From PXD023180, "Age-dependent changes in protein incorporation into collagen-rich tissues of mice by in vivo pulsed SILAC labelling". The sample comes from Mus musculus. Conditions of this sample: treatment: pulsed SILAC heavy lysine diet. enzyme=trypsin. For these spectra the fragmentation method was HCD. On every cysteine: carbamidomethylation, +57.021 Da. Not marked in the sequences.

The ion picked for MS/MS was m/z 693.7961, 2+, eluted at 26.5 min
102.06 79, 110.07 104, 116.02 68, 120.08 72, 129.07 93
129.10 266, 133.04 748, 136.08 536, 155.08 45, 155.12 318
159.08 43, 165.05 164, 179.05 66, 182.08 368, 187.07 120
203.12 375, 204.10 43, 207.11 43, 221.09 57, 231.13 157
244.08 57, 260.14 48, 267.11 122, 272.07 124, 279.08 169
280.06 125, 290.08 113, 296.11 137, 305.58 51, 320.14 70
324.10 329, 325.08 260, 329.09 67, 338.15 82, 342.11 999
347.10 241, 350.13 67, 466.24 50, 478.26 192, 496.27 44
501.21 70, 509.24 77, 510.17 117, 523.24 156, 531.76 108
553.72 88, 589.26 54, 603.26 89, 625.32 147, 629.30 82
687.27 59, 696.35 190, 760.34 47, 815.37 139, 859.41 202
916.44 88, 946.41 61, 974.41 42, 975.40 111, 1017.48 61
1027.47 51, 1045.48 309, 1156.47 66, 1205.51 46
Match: VMKHEAYGECY
Certainty: 0.99
Close rivals: none found
Chemical formula: C60H87N15O19S2 | Calculated mass: 1385.5744 Da | Precursor error: +2.3 ppm | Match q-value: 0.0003 | Source protein: Collagen alpha-2(VI) chain (Col6a2, Q02788) | Residues: 252-262
Peak identities:
imm E	102.06
imm H	110.07
imm C(cam)	133.04
imm Y	136.08
internal GE-CO	159.08
y1+	182.08
internal GE	187.07
a2+	203.12
internal YG	221.09
internal MK	260.14
internal HE	267.11
internal EC-H2O	272.07
internal EC	290.08
internal HEA-H2O	320.14
y2-H2O+	324.10
internal GEC-H2O	329.09
internal HEA	338.15
y2+	342.11
internal GEC	347.10
internal YGE	350.13
internal KHEA	466.24
b4-H2O+	478.26
b4+	496.27
internal HEAY	501.21
y4-H2O+	510.17
b9++	523.24
b10++	603.26
b5+	625.32
b6+	696.35
b7+	859.41
b8+	916.44
a9+	1017.48
b9-H2O+	1027.47
b9+	1045.48
y9+	1156.47
b10+	1205.51